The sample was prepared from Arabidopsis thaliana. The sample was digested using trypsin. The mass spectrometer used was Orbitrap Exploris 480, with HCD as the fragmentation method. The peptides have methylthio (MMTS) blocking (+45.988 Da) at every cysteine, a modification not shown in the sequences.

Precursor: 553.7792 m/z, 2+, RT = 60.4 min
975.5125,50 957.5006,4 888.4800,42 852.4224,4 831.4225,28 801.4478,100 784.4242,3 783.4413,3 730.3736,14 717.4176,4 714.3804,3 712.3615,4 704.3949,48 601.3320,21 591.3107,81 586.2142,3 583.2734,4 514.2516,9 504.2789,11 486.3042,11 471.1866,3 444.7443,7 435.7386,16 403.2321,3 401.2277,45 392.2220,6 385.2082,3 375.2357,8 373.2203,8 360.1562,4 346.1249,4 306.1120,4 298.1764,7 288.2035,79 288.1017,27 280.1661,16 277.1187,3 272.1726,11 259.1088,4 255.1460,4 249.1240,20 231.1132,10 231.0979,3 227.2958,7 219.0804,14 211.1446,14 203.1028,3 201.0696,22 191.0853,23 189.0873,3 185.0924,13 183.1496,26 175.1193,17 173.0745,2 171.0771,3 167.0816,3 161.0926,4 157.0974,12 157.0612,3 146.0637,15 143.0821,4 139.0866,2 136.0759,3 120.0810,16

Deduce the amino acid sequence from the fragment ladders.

Precursor: m/z 553.7792; charge: 2+; neutral mass: 1105.544 Da.

Start at 19.018 (water plus a proton) and follow the y series from the C-terminus:
y1 175.1193: +156.1015 = R
y2 288.2035: +113.0842 = L/I
y3 403.2321: +115.0286 = D
y4 504.2789: +101.0468 = T
y5 591.3107: +87.0318 = S
y6 704.3949: +113.0842 = L/I
y7 801.4478: +97.0529 = P
y8 888.4800: +87.0322 = S
y9 975.5125: +87.0325 = S
The whole peptide (MH+) lies 131.04 above the last y ion, matching M

With a proton (1.007) as the starting point, the b ladder from the N-terminus reads:
b2 219.0804: +218.0731 = maybe A + M(+15.99), or M + S; order not shown
b3 306.1120: +87.0316 = S

This spectrum was matched to MSSPLSTDLR, which has a computed mass of 1105.544 Da. The masses do not tell L from I, so that choice is not read from the ladders.

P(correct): 0.99
Ions assigned: 175.1193 is y1, 288.2035 is y2, 403.2321 is y3, 504.2789 is y4, 591.3107 is y5, 704.3949 is y6, 801.4478 is y7, 401.2277 is y7²⁺, 888.4800 is y8, 444.7443 is y8²⁺, 975.5125 is y9, 219.0804 is b2, 306.1120 is b3, 783.4413 is y7-H2O, 784.4242 is y7-NH3, 392.2220 is y7-H2O²⁺, 435.7386 is y8-H2O²⁺, 957.5006 is y9-H2O, 201.0696 is b2-H2O, 288.1017 is b3-H2O, 191.0853 is a2, 157.0974 is int. SP-CO, 161.0926 is int. ST-CO, 167.0816 is int. SP-H2O, 171.0771 is int. ST-H2O, 183.1496 is int. PL-CO, 185.0924 is int. SP, 189.0873 is int. ST, 211.1446 is int. PL, 280.1661 is int. SPL-H2O, 298.1764 is int. SPL, 385.2082 is int. SSPL, 514.2516 is int. PLSTD